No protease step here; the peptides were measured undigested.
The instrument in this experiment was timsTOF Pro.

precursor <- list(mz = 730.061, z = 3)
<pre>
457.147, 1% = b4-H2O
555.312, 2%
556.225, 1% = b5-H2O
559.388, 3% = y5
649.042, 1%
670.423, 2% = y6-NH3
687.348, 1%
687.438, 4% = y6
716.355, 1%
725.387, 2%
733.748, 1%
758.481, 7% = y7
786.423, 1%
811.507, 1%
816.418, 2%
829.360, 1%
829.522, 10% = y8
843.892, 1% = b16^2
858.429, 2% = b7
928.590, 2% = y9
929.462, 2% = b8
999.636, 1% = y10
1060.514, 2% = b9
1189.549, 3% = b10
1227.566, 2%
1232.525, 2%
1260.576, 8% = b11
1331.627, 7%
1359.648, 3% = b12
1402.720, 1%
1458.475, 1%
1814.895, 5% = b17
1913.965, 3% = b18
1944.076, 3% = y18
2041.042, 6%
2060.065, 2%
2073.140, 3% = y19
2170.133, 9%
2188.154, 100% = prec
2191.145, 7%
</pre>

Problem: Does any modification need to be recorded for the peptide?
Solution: No, nothing to report.

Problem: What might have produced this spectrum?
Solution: DEETVRKAMEAVAAQGKVKK
Est. probability: 0.99

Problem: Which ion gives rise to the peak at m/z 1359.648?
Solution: The peak at m/z 1359.648 comes from b12, that is, the first 12 residues (DEETVRKAMEAV), charge 1+.

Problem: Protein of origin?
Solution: Phosphoglycerate mutase 1 (Pgam1, Q9DBJ1), residues 235 to 254.